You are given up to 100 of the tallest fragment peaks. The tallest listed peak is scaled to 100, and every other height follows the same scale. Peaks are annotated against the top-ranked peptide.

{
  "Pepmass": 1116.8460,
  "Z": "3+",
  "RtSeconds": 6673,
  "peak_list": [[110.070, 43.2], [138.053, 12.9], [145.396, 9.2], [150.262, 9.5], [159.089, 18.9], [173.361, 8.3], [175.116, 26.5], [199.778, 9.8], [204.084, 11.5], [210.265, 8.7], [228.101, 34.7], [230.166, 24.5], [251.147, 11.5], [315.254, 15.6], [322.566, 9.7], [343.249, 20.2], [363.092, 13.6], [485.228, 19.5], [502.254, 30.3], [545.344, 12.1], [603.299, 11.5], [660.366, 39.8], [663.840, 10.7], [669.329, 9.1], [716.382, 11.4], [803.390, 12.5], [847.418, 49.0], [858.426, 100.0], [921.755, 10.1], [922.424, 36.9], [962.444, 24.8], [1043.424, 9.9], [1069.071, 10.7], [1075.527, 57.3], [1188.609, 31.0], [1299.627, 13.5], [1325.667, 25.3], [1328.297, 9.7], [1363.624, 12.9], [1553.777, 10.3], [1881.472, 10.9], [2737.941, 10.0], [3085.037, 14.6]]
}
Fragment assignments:
- y1, 175.12
- y4, 502.25
- y5, 603.30
- y6, 716.38
- y7, 847.42
- y8, 962.44
- y9, 1075.53
- y10, 1188.61
- y11, 1325.67
- y13, 1553.78
- b1, 343.25
- b3, 545.34
- b4, 660.37
- b6, 922.42
- y4-NH3, 485.23
- b6-CH4SO, 858.43
- a1, 315.25
- LH internal, 251.15
- C[+57.0215]SD internal, 363.09
- immonium H, 110.07
- immonium W, 159.09
- cleaved tag, 230.17
Sequence: [+229.1629]-LTTDM[+15.9949]DPSQQWC[+57.0215]SDLHLLDMLTPTER
How sure: 99%
Calculated mass: 3347.5675 Da | Precursor error: -15.3 ppm | Matched intensity: 72% | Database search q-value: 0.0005 | Protein match: Intersectin-1 (Itsn1, Q9Z0R4) | Protein positions: 1204-1229 | Organism: Mus musculus | Neutral mass: 3347.516 Da | Residues the ladder does not order: M5-D6, P7-S13, D14-L15, P23-E25

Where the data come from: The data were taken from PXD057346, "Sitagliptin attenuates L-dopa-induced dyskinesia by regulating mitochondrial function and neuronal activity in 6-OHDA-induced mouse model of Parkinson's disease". The sample comes from Mus musculus. Proteolysis was carried out with trypsin. Tandem mass spectra were obtained on Orbitrap Exploris 240 by means of HCD fragmentation.